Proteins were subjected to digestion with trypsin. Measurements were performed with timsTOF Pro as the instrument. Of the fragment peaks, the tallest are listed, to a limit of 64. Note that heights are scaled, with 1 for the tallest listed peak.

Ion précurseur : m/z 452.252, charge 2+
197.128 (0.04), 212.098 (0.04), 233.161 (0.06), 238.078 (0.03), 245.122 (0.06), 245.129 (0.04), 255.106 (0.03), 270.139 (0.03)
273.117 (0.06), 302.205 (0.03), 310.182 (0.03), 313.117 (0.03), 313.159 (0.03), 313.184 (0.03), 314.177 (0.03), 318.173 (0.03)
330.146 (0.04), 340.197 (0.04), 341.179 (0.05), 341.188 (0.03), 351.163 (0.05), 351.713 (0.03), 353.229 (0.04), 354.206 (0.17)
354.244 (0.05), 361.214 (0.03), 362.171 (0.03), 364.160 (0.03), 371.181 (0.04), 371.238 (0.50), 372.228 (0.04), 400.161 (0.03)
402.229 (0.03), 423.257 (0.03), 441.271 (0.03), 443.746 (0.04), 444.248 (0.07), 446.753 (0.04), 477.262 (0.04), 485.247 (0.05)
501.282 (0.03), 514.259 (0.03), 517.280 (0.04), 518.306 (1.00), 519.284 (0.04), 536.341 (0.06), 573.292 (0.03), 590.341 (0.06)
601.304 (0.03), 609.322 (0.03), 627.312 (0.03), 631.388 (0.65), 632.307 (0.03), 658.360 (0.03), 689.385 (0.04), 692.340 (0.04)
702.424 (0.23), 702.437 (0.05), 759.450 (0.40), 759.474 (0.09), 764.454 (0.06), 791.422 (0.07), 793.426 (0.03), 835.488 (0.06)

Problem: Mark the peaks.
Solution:
internal-PV 197.128
a4 245.122
internal-FP 245.129
b4-18 255.106
b4 273.117
y6^2+ 351.713
y3-18 353.229
y3 371.238
y4-17 501.282
y4 518.306
y5 631.388
y6 702.424
y7 759.450

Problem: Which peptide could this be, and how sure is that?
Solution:
* GSGALFPVR (0.99)

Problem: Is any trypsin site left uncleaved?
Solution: It has none.

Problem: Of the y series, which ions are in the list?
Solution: y3, y4, y5, y6 and y7.

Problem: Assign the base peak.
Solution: It is y4 at m/z 518.306: the last 4 residues (FPVR), charge 1+.

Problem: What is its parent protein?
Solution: Fumarylpyruvate hydrolase (CCNA_03682, A0A0H3CE09), residues 18 to 26.